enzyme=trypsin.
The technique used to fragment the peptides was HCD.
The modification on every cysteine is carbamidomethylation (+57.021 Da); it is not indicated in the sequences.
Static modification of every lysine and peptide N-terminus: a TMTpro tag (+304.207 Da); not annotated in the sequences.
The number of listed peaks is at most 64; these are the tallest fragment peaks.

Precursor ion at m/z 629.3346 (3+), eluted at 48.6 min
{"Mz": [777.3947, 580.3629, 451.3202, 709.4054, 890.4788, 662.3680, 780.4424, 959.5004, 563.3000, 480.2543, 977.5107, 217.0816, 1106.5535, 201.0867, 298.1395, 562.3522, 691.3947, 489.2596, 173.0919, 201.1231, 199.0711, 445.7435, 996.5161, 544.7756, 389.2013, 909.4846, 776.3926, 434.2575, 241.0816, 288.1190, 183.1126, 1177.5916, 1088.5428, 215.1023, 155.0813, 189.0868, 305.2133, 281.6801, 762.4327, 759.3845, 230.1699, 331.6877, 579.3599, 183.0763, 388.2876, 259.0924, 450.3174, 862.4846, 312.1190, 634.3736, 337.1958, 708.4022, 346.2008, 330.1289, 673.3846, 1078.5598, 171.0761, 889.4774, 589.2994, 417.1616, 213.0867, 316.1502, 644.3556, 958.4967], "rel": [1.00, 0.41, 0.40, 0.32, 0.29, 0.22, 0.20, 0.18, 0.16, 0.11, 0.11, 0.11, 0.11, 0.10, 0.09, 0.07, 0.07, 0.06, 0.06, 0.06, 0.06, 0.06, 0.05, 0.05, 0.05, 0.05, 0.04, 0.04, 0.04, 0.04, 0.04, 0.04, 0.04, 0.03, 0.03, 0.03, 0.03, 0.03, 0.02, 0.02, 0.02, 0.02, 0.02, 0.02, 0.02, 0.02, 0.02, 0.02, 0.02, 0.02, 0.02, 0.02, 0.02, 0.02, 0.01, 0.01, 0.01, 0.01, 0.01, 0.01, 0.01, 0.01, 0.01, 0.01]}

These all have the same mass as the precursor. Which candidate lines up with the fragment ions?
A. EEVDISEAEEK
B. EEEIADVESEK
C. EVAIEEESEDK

Answer: A
Matched b and y ions stand at 14 for A, 4 for B and 2 for C.

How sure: very strong, 99%
Fragment ions: 173.09: EA-CO internal | 183.08: EA-H2O internal | 183.11: IS-H2O internal | 189.09: SE-CO internal | 199.07: SE-H2O internal | 201.09: EA internal | 201.12: IS internal | 215.10: VD internal | 217.08: SE internal | 241.08: EE-H2O internal | 259.09: EE internal | 281.68: y2-H2O++ | 288.12: SEA internal | 298.14: DIS-H2O internal | 305.21: cleaved tag | 312.12: EAE-H2O internal | 316.15: DIS internal | 330.13: EAE internal | 346.20: y3-H2O++ | 417.16: SEAE internal | 434.26: b1 | 451.32: y1 | 562.35: y2-H2O | 563.30: b2 | 580.36: y2 | 634.37: a3 | 644.36: b3-H2O | 662.37: b3 | 691.39: y3-H2O | 709.41: y3 | 759.38: b4-H2O | 762.43: y4-H2O | 777.39: b4 | 780.44: y4 | 862.48: a5 | 890.48: b5 | 909.48: y5 | 959.50: b6-H2O | 977.51: b6 | 996.52: y6 | 1078.56: a7 | 1088.54: b7-H2O | 1106.55: b7 | 1177.59: b8